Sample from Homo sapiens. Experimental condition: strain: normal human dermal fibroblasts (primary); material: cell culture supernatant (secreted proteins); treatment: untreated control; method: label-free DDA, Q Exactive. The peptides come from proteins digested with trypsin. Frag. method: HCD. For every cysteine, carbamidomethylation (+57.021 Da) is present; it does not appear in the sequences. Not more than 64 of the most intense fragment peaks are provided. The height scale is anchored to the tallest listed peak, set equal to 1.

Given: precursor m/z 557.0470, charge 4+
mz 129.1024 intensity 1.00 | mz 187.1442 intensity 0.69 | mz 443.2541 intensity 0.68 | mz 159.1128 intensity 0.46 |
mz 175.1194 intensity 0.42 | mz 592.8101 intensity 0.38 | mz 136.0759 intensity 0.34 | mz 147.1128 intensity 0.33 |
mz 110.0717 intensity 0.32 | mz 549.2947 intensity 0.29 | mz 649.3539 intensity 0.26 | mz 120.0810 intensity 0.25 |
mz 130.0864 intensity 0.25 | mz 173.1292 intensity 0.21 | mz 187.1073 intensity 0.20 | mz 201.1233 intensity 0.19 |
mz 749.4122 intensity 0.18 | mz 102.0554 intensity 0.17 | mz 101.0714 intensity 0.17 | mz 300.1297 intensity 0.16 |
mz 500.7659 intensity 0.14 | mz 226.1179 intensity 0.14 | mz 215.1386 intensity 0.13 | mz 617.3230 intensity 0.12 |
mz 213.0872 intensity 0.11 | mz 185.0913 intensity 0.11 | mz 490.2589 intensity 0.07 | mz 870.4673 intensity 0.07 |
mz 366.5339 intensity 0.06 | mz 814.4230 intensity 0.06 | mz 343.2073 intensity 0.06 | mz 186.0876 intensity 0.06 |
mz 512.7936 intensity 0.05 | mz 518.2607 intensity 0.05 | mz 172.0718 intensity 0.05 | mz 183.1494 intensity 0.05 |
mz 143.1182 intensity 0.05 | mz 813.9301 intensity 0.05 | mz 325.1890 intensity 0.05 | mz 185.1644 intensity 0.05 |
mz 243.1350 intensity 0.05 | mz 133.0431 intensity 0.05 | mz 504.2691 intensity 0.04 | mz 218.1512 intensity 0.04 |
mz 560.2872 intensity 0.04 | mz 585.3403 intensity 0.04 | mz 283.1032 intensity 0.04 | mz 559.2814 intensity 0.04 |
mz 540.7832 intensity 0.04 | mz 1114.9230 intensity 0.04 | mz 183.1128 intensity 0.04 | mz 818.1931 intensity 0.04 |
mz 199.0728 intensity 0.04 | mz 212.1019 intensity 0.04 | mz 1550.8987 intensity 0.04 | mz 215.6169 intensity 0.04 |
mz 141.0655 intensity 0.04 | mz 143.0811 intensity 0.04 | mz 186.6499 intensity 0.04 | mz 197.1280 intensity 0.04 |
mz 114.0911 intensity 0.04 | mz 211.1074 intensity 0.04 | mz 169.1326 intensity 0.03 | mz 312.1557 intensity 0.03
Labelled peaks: y1+ +R 175.1194 | y3+ +PA 343.2073 | y5+ +KN 585.3403 | y8++ +GSR 443.2541 | y9++ +D 500.7659 | y10++ +P 549.2947 | y10+++ 366.5339 | y11++ +S 592.8101 | y12++ +I 649.3539 | y14++ +SL 749.4122 | y15++ +E 813.9301 | y16++ +I 870.4673 | b2+ +SV 187.1073 | y10-NH3++ 540.7832 | a2+ 159.1128 | internal-NGQ 300.1297 | immonium Q 101.0714 | immonium E 102.0554
Best candidate: SVNGQIESLISPDGSRKNPAR (confident)
Molecular formula: C92H157N31O33
Precursor mass error: +1.3 ppm
Protein: Collagen alpha-1(III) chain (COL3A1, P02461)
Protein's organism: Homo sapiens